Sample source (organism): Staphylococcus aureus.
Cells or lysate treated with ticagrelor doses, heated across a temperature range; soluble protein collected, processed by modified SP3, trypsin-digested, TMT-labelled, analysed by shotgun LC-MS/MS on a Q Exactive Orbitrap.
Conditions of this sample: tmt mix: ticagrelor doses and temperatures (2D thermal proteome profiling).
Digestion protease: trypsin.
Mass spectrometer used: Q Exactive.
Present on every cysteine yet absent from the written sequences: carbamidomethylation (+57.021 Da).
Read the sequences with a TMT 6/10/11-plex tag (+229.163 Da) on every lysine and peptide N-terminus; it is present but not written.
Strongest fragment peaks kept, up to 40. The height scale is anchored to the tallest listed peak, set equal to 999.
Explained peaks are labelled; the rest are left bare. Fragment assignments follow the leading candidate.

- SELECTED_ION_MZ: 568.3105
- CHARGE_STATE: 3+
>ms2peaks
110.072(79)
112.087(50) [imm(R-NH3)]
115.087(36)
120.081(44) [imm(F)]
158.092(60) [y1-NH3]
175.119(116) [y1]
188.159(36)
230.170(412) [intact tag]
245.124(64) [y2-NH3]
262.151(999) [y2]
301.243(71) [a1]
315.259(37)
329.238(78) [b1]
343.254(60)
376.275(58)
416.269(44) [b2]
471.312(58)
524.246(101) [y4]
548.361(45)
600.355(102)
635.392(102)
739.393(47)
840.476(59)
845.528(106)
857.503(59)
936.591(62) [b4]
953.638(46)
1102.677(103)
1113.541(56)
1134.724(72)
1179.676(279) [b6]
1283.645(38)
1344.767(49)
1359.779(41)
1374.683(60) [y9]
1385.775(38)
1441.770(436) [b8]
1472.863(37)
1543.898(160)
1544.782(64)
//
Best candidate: VSYKQDFDSR
Certainty: 99%
PTMs: only the fixed ones; Theoretical neutral mass: 1701.9092 Da; Intensity explained: 64%; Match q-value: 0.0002; Neutral mass: 1701.910 Da; Residues the ladder does not order: Y3-K4, Q5-D6, F7-D8